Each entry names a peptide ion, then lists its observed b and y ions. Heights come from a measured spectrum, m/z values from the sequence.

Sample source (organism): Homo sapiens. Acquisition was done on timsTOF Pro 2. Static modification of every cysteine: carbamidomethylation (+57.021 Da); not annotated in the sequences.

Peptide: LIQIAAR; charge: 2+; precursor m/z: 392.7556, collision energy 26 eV
246.156 (I=39) "y2"
317.193 (I=26) "y3"
430.277 (I=14) "y4"
558.336 (I=100) "y5"
671.420 (I=20) "y6"

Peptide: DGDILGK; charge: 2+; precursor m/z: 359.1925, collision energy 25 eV
204.134 (I=35) "y2"
288.083 (I=78) "b3"
317.218 (I=83) "y3"
430.302 (I=92) "y4"
514.251 (I=31) "b5"
545.329 (I=56) "y5"
602.351 (I=100) "y6"

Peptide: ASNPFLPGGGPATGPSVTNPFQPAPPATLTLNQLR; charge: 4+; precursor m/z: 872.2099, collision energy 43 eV
517.241 (I=78) "b5"
530.305 (I=42) "y4"
563.833 (I=19) "y10++"
612.359 (I=100) "y11++"
630.325 (I=69) "b6"
643.389 (I=31) "y5"
647.878 (I=73) "y12++"
696.404 (I=62) "y13++"
744.436 (I=31) "y6"
784.399 (I=46) "b8"
882.494 (I=44) "y16++"
958.568 (I=31) "y8"
1029.605 (I=22) "y9"
1066.532 (I=51) "b12"
1126.658 (I=50) "y10"
1131.616 (I=28) "y21++"
1160.126 (I=42) "y22++"
1167.579 (I=28) "b13"
1223.711 (I=32) "y11"
1224.601 (I=32) "b14"
1391.801 (I=32) "y13"

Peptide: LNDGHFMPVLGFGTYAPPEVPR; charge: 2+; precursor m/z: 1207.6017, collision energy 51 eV
371.240 (I=91) "y3"
537.242 (I=51) "b5"
684.310 (I=57) "b6"
694.388 (I=97) "y6"
765.425 (I=51) "y7"
815.350 (I=57) "b7"
928.489 (I=100) "y8"
1011.472 (I=81) "b9"
1086.558 (I=56) "y10"
1486.715 (I=10) "b14"
1599.853 (I=96) "y15"

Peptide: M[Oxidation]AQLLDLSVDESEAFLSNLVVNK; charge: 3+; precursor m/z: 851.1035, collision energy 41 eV
360.224 (I=61) "y3"
459.293 (I=10) "y4"
573.307 (I=100) "b5"
617.346 (I=47) "y11++"
688.333 (I=85) "b6"
773.452 (I=55) "y7"
801.417 (I=79) "b7"
886.536 (I=90) "y8"
987.518 (I=47) "b9"
1104.641 (I=41) "y10"
1233.684 (I=48) "y11"
1320.716 (I=46) "y12"

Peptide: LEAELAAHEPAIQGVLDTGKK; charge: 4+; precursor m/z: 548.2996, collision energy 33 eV
275.208 (I=73) "y2"
409.243 (I=91) "y8++"
433.277 (I=20) "y4"
443.214 (I=45) "b4"
482.740 (I=100) "b9++"
529.814 (I=80) "y10++"
548.304 (I=81) "y5"
566.785 (I=81) "b11++"
661.388 (I=75) "y6"
698.372 (I=85) "b7"
760.456 (I=66) "y7"
782.428 (I=89) "y15++"
817.478 (I=50) "y8"
879.457 (I=8) "b17++"
945.536 (I=65) "y9"
958.492 (I=52) "b19++"
964.473 (I=48) "b9"
1058.620 (I=63) "y10"
1061.526 (I=55) "b10"
1132.563 (I=42) "b11"
1226.710 (I=58) "y12"

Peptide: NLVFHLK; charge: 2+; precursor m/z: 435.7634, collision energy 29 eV
228.134 (I=69) "b2"
260.197 (I=47) "y2"
397.256 (I=59) "y3"
544.324 (I=100) "y4"
643.393 (I=88) "y5"
756.477 (I=59) "y6"

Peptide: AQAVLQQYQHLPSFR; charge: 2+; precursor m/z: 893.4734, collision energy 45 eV
271.140 (I=100) "b3"
370.208 (I=63) "b4"
409.219 (I=72) "y3"
506.272 (I=92) "y4"
619.356 (I=63) "y5"
739.410 (I=78) "b7"
756.415 (I=45) "y6"
884.474 (I=50) "y7"
1030.532 (I=47) "b9"
1047.537 (I=18) "y8"
1175.596 (I=47) "y9"
1280.675 (I=78) "b11"
1303.654 (I=29) "y10"
1464.759 (I=28) "b13"

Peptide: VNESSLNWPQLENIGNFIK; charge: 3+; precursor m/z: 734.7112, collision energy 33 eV
521.308 (I=50) "y4"
578.330 (I=37) "y5"
636.851 (I=95) "y11++"
691.414 (I=62) "y6"
729.891 (I=71) "y12++"
744.352 (I=100) "b7"
786.912 (I=82) "y13++"
805.457 (I=85) "y7"
934.499 (I=26) "y8"
1047.583 (I=57) "y9"
1175.642 (I=31) "y10"
1272.695 (I=32) "y11"

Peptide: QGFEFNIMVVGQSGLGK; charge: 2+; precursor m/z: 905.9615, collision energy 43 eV
317.218 (I=22) "y3"
333.156 (I=50) "b3"
374.240 (I=16) "y4"
461.272 (I=44) "y5"
462.198 (I=43) "b4"
589.330 (I=12) "y6"
609.267 (I=30) "b5"
646.352 (I=100) "y7"
723.310 (I=7) "b6"
745.420 (I=82) "y8"
836.394 (I=40) "b7"
844.489 (I=12) "y9"
967.434 (I=43) "b8"
975.529 (I=100) "y10"
1066.503 (I=20) "b9"
1088.613 (I=60) "y11"
1165.571 (I=28) "b10"
1202.656 (I=47) "y12"
1349.725 (I=27) "y13"
1478.767 (I=4) "y14"
1494.705 (I=20) "b14"
1607.789 (I=24) "b15"

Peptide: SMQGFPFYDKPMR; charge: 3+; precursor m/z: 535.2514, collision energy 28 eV
403.212 (I=6) "y3"
405.202 (I=62) "y6++"
478.737 (I=72) "y7++"
527.263 (I=96) "y8++"
531.307 (I=33) "y4"
551.228 (I=54) "b5"
600.797 (I=38) "y9++"
629.308 (I=53) "y10++"
646.334 (I=25) "y5"
648.281 (I=48) "b6"
693.337 (I=97) "y11++"
809.397 (I=100) "y6"
956.466 (I=18) "y7"
1053.519 (I=39) "y8"
1200.587 (I=31) "y9"

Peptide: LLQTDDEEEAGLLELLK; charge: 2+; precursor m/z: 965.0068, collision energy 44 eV
227.175 (I=46) "b2"
260.197 (I=55) "y2"
355.234 (I=72) "b3"
373.281 (I=46) "y3"
456.282 (I=59) "b4"
502.324 (I=45) "y4"
571.309 (I=41) "b5"
615.408 (I=74) "y5"
686.336 (I=46) "b6"
728.492 (I=61) "y6"
785.513 (I=40) "y7"
815.378 (I=32) "b7"
856.550 (I=100) "y8"
944.421 (I=26) "b8"
985.593 (I=23) "y9"
1073.463 (I=30) "b9"
1114.635 (I=57) "y10"
1144.500 (I=21) "b10"
1201.522 (I=19) "b11"
1243.678 (I=97) "y11"
1314.606 (I=45) "b12"
1358.705 (I=45) "y12"
1427.690 (I=24) "b13"
1473.732 (I=24) "y13"
1574.780 (I=49) "y14"

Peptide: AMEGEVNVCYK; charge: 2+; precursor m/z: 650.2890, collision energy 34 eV
470.207 (I=61) "y3"
569.275 (I=100) "y4"
782.387 (I=51) "y6"
911.429 (I=87) "y7"
968.451 (I=52) "y8"

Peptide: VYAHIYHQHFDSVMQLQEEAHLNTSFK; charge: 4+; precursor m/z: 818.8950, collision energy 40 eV
263.139 (I=50) "b2"
294.181 (I=66) "y2"
381.213 (I=46) "y3"
423.727 (I=59) "y7++"
459.246 (I=55) "y8++"
471.235 (I=42) "b4"
482.261 (I=34) "y4"
506.754 (I=32) "b8++"
523.767 (I=45) "y9++"
575.283 (I=54) "b9++"
584.319 (I=51) "b5"
588.288 (I=46) "y10++"
596.304 (I=60) "y5"
648.817 (I=100) "b10++"
652.318 (I=58) "y11++"
706.331 (I=39) "b11++"
708.859 (I=44) "y12++"
709.388 (I=61) "y6"
747.382 (I=30) "b6"
749.847 (I=49) "b12++"
772.889 (I=61) "y13++"
799.381 (I=45) "b13++"
838.409 (I=87) "y14++"
846.447 (I=88) "y7"
864.901 (I=45) "b14++"
884.441 (I=47) "b7"
887.943 (I=48) "y15++"
917.484 (I=61) "y8"
928.930 (I=75) "b15++"
931.459 (I=63) "y16++"
985.473 (I=23) "b16++"
988.973 (I=53) "y17++"
1012.500 (I=34) "b8"
1046.526 (I=37) "y9"
1049.502 (I=20) "b17++"
1062.507 (I=66) "y18++"
1114.023 (I=36) "b18++"
1131.036 (I=68) "y19++"
1149.559 (I=37) "b9"
1175.569 (I=42) "y10"
1178.544 (I=51) "b19++"
1296.627 (I=16) "b10"
1303.628 (I=8) "y11"